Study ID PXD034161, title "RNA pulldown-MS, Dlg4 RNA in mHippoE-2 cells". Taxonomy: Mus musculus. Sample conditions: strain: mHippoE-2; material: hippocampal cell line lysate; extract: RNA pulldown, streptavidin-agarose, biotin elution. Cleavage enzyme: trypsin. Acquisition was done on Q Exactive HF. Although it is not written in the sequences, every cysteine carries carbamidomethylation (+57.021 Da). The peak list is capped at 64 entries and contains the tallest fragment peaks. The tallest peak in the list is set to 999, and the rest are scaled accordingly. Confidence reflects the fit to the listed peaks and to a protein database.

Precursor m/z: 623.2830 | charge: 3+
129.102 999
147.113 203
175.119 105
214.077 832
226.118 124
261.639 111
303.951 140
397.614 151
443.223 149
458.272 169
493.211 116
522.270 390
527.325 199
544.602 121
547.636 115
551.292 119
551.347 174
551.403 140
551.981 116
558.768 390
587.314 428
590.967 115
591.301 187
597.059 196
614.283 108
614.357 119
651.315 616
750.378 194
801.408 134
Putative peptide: DKQASEENTDVETVM(+15.99)R
Chance of being right: 90%
Alternative assignments: none
Modified residues: oxidation on M15 | Molecular formula: C73H122N22O33S | Calculated monoisotopic mass: 1866.8265 Da | Precursor error: +0.3 ppm | Matched intensity: 36% | Taxon: Mus musculus | Precursor neutral mass: 1866.827 Da
What each peak is:
- 175.119: y1
- 226.118: b2-H2O
- 261.639: y4^2+
- 443.223: b4
- 458.272: y4-CH4SO
- 493.211: b9-H2O^2+
- 522.270: y4
- 587.314: y5-CH4SO
- 651.315: y5
- 750.378: y6
- 801.408: y7-CH4SO